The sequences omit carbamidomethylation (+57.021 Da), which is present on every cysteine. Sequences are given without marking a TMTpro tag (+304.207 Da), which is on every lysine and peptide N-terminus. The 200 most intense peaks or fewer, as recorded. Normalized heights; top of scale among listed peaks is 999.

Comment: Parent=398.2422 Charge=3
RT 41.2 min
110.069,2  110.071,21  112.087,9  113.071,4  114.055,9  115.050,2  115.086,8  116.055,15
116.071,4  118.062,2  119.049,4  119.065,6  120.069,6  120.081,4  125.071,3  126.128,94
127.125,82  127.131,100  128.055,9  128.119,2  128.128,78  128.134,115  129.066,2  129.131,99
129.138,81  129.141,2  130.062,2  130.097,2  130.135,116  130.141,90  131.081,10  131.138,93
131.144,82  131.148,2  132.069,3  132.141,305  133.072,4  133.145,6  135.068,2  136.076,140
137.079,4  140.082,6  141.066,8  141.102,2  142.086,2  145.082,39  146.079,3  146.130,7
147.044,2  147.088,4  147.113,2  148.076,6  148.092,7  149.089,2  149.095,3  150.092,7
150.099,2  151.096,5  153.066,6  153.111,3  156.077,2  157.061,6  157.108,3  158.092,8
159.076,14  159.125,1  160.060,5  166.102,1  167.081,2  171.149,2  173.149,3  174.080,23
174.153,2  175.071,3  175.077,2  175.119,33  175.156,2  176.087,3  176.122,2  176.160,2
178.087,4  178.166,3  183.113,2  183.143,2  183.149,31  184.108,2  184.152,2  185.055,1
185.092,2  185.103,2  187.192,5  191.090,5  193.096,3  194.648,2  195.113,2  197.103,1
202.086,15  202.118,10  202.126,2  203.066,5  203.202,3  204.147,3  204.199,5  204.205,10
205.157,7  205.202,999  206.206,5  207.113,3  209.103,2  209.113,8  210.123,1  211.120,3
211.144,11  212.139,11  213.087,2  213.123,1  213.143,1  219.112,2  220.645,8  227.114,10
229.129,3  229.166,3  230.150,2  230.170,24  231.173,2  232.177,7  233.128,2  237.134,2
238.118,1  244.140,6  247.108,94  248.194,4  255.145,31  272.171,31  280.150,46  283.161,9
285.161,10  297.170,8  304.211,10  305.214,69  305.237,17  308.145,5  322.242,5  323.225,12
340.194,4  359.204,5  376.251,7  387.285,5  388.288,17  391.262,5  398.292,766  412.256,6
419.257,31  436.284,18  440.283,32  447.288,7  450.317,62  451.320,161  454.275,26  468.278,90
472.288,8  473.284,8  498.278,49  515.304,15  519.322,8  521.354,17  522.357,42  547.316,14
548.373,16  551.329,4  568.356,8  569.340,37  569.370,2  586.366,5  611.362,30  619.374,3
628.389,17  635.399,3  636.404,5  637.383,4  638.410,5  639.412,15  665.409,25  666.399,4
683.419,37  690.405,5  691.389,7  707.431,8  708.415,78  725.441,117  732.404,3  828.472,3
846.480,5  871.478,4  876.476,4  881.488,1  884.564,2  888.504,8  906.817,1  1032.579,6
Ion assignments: y1 175.119; y2 272.171; y4 515.304; y5 628.389; y6 725.441; b1 468.278; y1-H2O 157.108; y1-NH3 158.092; y2-NH3 255.145; y4-NH3 498.278; y5-NH3 611.362; y6-H2O 707.431; y6-NH3 708.415; b2-H2O 547.316; a1 440.283; internal-PISR 454.275; internal-PISRP 551.329; imm. R-NH3 112.087; imm. Y 136.076; whole tag 305.214; tag reporter 126.128; tag reporter 127.125; tag reporter 127.131; tag reporter 128.128; tag reporter 128.134; tag reporter 129.131; tag reporter 129.138; tag reporter 129.141; tag reporter 130.135; tag reporter 130.141; tag reporter 131.138; tag reporter 131.144; tag reporter 131.148; tag reporter 132.141; tag reporter 133.145; imm. Y isotope 137.079; y1 isotope 176.122
Likeliest peptide: YPISRPR (prob. 0.99)
Modified residues: only the fixed ones | Calculated mass: 1191.7049 Da | Bonds covered: 5 of 6 | Measured neutral mass: 1191.705 Da | Residues whose order the peaks leave open: S4-R5

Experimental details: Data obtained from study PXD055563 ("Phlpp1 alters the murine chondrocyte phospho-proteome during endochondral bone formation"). This one is from Mus musculus. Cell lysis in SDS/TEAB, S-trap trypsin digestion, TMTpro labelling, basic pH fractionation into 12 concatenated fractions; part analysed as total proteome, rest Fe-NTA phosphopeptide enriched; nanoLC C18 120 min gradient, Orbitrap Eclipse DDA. The enzyme used for digestion was trypsin.